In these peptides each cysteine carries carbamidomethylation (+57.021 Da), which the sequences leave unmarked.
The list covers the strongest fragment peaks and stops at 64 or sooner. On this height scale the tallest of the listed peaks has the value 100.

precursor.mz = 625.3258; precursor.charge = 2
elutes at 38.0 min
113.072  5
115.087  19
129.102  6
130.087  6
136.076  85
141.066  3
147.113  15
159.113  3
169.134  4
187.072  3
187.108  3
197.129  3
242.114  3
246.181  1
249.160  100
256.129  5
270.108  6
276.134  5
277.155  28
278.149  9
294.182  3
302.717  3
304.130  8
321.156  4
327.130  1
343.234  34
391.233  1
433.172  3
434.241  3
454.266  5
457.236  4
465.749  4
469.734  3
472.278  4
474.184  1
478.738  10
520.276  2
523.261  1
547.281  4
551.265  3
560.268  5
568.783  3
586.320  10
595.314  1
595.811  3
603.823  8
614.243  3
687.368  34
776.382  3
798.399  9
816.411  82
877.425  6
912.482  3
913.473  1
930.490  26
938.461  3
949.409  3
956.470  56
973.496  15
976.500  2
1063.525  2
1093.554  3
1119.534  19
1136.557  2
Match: LYR[Deamidated]ETNEPVK
Confidence in the match: confident, 99%
Runners-up: none
Chemical formula: C55H88N14O19 | Theoretical neutral mass: 1248.6350 Da | Protein: X-ray repair cross-complementing protein 6 (XRCC6, P12956) | Protein positions: 288-297 | Measured neutral mass: 1248.637 Da | Order taken from the database: none
Identified fragments: 249.160 a2, 136.076 imm. Y, 816.411 y7, 956.470 y8-NH3, 343.234 y3, 687.368 y6, 277.155 b2, 1119.534 y9-NH3, 147.113 y1, 973.496 y8, 586.320 y5, 478.738 y8-NH3++, 798.399 y7-H2O, 130.087 y1-NH3, 129.102 y1-H2O, 560.268 y9-NH3++, 454.266 y4-H2O, 472.278 y4, 169.134 internal-PV-CO, 321.156 internal-YR[Deamidated], 434.241 b3, 197.129 internal-PV, 568.783 y9++, 1136.557 y9, 246.181 y2, 474.184 internal-ETNE

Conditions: Sampled organism(s): Homo sapiens. Recorded for this sample: material: saliva; clinical group: healthy; fraction: 3. The proteins were cleaved with trypsin. Fragmentation was carried out by HCD.